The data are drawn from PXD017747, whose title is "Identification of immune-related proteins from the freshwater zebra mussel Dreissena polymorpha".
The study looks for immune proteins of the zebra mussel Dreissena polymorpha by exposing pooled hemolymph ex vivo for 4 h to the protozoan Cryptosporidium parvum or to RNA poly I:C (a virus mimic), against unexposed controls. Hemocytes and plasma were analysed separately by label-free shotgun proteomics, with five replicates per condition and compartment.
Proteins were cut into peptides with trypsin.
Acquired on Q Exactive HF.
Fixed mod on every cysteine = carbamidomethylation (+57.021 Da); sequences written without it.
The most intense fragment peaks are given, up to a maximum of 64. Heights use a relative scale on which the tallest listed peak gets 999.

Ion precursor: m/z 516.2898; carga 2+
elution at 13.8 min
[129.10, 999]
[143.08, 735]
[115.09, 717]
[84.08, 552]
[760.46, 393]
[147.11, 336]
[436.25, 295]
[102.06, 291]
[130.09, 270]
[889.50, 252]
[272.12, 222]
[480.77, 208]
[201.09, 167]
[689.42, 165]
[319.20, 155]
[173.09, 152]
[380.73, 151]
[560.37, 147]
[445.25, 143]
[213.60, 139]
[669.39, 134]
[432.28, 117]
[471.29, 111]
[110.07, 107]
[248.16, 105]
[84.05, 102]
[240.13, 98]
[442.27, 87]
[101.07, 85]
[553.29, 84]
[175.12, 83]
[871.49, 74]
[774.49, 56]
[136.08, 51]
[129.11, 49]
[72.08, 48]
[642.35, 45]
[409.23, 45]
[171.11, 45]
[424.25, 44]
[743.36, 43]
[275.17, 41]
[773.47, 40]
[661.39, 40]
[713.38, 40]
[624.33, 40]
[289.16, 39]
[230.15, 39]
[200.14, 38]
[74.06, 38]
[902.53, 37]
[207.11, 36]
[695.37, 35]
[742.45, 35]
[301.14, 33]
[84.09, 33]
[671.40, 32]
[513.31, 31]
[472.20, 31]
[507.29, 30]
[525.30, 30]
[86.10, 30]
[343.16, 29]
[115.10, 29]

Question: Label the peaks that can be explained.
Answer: y(1) +K at 147.11; y(2) +T at 248.16; y(3) +A at 319.20; y(4) +L at 432.28; y(5) +K at 560.37; y(6) +E at 689.42; y(7) +A at 760.46; y(7)++ at 380.73; y(8) +E at 889.50; y(8)++ at 445.25; y(9)++ +A at 480.77; b(2) +AA at 143.08; b(3) +E at 272.12; b(4) +A at 343.16; b(5) +E at 472.20; b(7) +KL at 713.38; y(1)-H2O at 129.10; y(1)-NH3 at 130.09; y(2)-H2O at 230.15; y(6)-H2O at 671.40; y(7)-H2O at 742.45; y(8)-H2O at 871.49; y(8)-H2O++ at 436.25; b(7)-H2O at 695.37; a(2) at 115.09; prec-H2O++ at 507.29; internal-AT at 173.09; internal-AE at 201.09; internal-AEKL at 442.27; immonium T at 74.06; immonium E-H2O at 84.05; immonium K-NH3 at 84.08; immonium L/I at 86.10; immonium E at 102.06

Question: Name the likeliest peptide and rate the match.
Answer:
- AAEAEKLATK | 0.99

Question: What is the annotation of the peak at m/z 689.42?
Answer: At m/z 689.42 the ion is y(6), which denotes the last 6 residues (EKLATK), charge 1+.

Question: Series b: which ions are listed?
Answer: b2, b3, b4, b5 and b7.